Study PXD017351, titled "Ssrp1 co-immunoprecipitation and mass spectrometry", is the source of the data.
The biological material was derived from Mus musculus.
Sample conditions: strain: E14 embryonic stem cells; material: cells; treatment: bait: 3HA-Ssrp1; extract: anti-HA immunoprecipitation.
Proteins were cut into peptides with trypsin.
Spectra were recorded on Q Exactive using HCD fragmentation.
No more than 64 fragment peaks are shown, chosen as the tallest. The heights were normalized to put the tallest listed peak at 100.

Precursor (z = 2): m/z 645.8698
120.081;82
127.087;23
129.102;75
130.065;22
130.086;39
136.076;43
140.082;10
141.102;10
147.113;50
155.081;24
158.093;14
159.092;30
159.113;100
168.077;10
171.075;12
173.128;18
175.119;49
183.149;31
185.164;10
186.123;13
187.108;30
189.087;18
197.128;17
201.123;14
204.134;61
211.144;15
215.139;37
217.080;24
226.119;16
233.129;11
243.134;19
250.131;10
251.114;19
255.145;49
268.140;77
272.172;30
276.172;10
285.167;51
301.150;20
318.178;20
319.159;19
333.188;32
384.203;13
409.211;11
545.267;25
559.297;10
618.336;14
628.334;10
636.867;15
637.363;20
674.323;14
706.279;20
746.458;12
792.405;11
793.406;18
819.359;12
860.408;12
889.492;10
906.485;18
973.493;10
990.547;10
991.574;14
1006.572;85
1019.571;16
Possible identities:
- QRPYTFLLPR (99%)
Share of listed intensity explained: 36%; Backbone bonds with an ion: 6 of 9; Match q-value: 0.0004; From protein: WD and tetratricopeptide repeats protein 1 (Wdtc1, Q80ZK9); Protein's organism: Mus musculus
Explained peaks: 120.081 (immonium F); 136.076 (immonium Y); 158.093 (y1-NH3); 175.119 (y1); 255.145 (y2-NH3); 268.140 (b2-NH3); 272.172 (y2); 285.167 (b2); 636.867 (parent-H2O++); 637.363 (parent-NH3++); 746.458 (y6); 793.406 (b6); 906.485 (b7); 991.574 (a8); 1006.572 (y8); 1019.571 (b8)